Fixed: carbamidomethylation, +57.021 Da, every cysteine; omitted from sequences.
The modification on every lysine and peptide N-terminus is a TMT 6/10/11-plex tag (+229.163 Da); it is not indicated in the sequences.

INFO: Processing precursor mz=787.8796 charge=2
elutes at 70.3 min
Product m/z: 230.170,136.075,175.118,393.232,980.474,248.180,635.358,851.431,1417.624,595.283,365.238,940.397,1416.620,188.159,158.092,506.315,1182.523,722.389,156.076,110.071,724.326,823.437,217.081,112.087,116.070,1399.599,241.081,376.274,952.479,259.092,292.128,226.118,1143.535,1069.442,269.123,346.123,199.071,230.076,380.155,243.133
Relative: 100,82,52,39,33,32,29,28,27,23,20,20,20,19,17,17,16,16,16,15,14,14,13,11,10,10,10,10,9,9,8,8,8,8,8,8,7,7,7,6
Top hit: YLESEEYQER (prob. 0.99)
Molecular formula: C66[13C]4H104N15[15N]O25; Theoretical neutral mass: 1573.7463 Da; Protein match: Small ribosomal subunit protein mS40 (MRPS18B, Q9Y676); Position in protein: 58-67; Organism: Homo sapiens; Neutral mass: 1573.745 Da; Order taken from the database: Q8-E9
Annotation:
imm R-NH3: 112.087
imm Y: 136.075
y1-NH3: 158.092
y1: 175.118
internal ES-H2O: 199.071
internal ES: 217.081
whole tag: 230.170
internal EE-H2O: 241.081
internal LE: 243.133
internal EE: 259.092
internal YQ: 292.128
internal ESE: 346.123
a1: 365.238
b1: 393.232
b2: 506.315
y4: 595.283
b3: 635.358
b4: 722.389
y5: 724.326
a5: 823.437
b5: 851.431
y7: 940.397
a6: 952.479
b6: 980.474
y8: 1069.442
b7: 1143.535
y9: 1182.523

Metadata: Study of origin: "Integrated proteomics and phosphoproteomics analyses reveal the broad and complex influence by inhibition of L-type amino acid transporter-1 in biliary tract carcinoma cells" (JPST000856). Taxon: Homo sapiens. Conditions of this sample: strain: KKU-100; material: biliary tract cancer cells; extract: whole proteome. Digestion enzyme: trypsin. Data acquired on Q Exactive.